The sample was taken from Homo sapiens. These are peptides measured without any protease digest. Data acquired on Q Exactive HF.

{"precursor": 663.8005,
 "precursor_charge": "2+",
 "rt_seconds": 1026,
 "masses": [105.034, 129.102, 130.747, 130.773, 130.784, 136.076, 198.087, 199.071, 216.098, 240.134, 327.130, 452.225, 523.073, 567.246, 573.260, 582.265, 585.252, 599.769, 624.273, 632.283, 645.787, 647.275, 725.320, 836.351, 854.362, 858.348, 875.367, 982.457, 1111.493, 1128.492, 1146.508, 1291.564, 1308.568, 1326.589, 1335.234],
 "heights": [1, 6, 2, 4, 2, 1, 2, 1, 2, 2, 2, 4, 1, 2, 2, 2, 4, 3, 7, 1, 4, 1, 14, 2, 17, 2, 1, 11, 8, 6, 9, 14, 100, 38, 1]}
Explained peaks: 1326.589: parent; 854.362: y7; 725.320: y6; 982.457: y8; 1111.493: y9; 624.273: y5; 1128.492: b10-NH3; 585.252: b5-NH3; 452.225: y3; 599.769: y10++; 198.087: b2-H2O; 573.260: b10++; 216.098: b2; 567.246: y4; 327.130: b3-H2O; 858.348: b8-NH3; 836.351: y7-H2O; 136.076: imm Y; 199.071: b2-NH3; 875.367: b8
First choice: QSEKETGDRNY
ID confidence: 99%
Mods: none; Chemical formula: C53H83N17O23; Theoretical neutral mass: 1325.5848 Da; Error: +1.3 ppm; Intensity explained: 46%; Bonds covered: 9 of 10; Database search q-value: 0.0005; Source protein: Glutaminase liver isoform, mitochondrial (GLS2, Q9UI32); Protein positions: 312-322; Measured neutral mass: 1325.586 Da; Stretches of unproven order: R9-N10